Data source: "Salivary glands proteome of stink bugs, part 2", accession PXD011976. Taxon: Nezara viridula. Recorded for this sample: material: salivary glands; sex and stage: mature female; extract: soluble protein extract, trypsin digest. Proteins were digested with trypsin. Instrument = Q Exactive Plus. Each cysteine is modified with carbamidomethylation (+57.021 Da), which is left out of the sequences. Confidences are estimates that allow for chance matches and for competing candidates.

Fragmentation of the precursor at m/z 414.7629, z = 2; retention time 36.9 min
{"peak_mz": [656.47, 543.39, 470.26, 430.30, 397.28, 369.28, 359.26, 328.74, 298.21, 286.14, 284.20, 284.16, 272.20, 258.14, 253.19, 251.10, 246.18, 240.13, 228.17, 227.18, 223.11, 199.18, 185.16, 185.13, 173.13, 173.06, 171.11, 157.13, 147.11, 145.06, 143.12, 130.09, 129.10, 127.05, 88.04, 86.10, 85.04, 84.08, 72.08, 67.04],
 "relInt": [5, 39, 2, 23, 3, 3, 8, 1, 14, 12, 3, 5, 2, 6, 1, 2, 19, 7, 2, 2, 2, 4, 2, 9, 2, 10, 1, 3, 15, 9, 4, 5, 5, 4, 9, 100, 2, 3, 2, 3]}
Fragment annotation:
- 147.11: y1 +K
- 246.18: y2 +V
- 359.26: y3 +I
- 430.30: y4 +A
- 543.39: y5 +L
- 272.20: y5++
- 656.47: y6 +L
- 328.74: y6++
- 173.06: b2 +DG
- 286.14: b3 +L
- 470.26: b5 +LA
- 129.10: y1-H2O
- 130.09: y1-NH3
- 228.17: y2-H2O
- 88.04: a1
- 145.06: a2
- 258.14: a3
- 143.12: internal GL-CO
- 157.13: internal LA-CO
- 171.11: internal GL
- 185.13: internal LA
- 199.18: internal LL-CO
- 227.18: internal LL
- 284.20: internal GLL
- 298.21: internal LLA
- 397.28: internal LAIV
- 72.08: V immonium
- 84.08: K-NH3 immonium
- 86.10: L/I immonium
Proposed peptides:
* DGLLAIVK | high, 99%
PTMs: none
Monoisotopic mass: 827.5117 Da
Precursor mass error: -0.5 ppm
Bond coverage: 6 of 7
From protein: Annexin (NEZAVI_LOCUS11755, A0A9P0HKE9)
Precursor neutral mass: 827.511 Da
Order not fixed by the main ion series: D1-G2